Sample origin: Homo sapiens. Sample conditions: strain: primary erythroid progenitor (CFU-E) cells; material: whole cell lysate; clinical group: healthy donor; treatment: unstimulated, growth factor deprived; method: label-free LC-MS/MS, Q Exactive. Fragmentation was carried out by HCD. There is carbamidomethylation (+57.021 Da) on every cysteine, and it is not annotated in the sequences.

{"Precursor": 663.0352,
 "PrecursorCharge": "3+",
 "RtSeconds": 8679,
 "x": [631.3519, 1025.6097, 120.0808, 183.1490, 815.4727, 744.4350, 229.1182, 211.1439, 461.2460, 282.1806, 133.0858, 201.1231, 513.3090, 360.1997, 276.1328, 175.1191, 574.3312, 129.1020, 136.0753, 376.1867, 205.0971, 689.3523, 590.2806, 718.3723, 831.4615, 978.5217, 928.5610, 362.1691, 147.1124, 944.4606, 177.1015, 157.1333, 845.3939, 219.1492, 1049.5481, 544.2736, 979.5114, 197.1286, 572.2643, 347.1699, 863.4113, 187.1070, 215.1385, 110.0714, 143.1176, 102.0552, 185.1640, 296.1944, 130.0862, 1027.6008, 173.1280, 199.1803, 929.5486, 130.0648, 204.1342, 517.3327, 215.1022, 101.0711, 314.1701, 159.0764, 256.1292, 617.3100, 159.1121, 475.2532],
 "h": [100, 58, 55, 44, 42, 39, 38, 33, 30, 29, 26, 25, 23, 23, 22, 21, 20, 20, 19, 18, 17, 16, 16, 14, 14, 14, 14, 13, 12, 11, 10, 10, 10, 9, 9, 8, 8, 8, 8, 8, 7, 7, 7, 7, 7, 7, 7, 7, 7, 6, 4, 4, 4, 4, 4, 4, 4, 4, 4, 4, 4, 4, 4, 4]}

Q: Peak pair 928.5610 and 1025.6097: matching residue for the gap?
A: The two peaks differ by 97.0487; this matches proline (P), residue mass 97.0528.

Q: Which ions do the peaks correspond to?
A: 175.1191 is y1, 360.1997 is y3, 461.2460 is y4, 574.3312 is y5, 631.3519 is y6, 744.4350 is y7, 815.4727 is y8, 928.5610 is y9, 1025.6097 is y10, 513.3090 is y10²⁺, 229.1182 is b2, 376.1867 is b3, 475.2532 is b4, 590.2806 is b5, 689.3523 is b6, 863.4113 is b8, 201.1231 is a2, 159.0764 is int TG, 159.1121 is int VS-CO, 183.1490 is int PL-CO, 187.1070 is int VS, 197.1286 is int VP, 211.1439 is int PL, 215.1022 is int VD, 215.1385 is int LT, 282.1806 is int PLA, 314.1701 is int VDV, 362.1691 is int FVD, 101.0711 is Q immonium, 102.0552 is E immonium, 120.0808 is F immonium

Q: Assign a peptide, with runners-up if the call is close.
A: VEFVDVSSVPLAIGLTGQR
Certainty: 0.99

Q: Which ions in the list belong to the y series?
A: y1, y3, y4, y5, y6, y7, y8, y9 and y10.